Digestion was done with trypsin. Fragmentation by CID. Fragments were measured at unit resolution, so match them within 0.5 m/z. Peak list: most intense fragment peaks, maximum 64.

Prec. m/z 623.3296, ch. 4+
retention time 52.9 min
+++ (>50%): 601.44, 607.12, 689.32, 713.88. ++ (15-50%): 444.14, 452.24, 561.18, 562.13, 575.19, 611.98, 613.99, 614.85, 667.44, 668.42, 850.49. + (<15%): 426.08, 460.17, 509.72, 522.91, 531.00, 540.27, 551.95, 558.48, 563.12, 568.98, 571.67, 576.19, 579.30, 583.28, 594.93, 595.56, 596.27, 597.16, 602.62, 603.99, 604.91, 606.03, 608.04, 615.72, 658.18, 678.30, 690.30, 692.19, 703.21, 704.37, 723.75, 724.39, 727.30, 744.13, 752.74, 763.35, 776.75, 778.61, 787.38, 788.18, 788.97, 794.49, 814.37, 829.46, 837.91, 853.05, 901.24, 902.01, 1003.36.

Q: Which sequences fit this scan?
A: RYAGLKPEELPTCESLKDTIAR, 99%

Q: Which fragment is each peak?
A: 460.17 -> y4, 522.91 -> b9^2, 561.18 -> b5, 575.19 -> y5, 576.19 -> y5+i, 579.30 -> b10^2, 601.44 -> y16^3, 667.44 -> y12^2, 678.30 -> b12^2, 689.32 -> b6, 690.30 -> b6+i, 703.21 -> y6, 723.75 -> y13^2, 794.49 -> b14^2, 837.91 -> b15^2, 853.05 -> y15^2

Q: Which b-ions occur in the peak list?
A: b5, b6, b9, b10, b12, b14 and b15.